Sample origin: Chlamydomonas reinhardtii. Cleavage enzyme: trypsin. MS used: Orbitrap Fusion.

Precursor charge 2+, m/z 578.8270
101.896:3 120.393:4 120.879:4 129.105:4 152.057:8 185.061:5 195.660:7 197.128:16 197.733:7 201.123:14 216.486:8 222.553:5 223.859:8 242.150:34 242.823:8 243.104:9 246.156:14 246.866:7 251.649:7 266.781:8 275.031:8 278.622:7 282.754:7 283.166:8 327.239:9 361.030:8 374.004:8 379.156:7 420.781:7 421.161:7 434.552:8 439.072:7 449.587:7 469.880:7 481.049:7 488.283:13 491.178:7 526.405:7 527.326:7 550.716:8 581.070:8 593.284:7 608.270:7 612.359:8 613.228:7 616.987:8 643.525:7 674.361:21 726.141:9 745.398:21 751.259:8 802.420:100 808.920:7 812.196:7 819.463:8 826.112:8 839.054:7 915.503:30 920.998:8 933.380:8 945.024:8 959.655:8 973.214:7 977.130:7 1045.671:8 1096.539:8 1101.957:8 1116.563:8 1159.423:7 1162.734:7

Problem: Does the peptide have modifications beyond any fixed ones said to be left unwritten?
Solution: No modification to report.

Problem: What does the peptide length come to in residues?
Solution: The peptide is 11 residues long.

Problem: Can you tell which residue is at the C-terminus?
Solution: Arginine, R.

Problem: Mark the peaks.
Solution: {"802.420": "y7", "242.150": "b3", "915.503": "y8", "745.398": "y6", "674.361": "y5", "246.156": "y2", "488.283": "y4"}

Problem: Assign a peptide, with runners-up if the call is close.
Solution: AGLLGAWIEAR 0.99

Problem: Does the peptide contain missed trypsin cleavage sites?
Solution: Missed cleavages: none.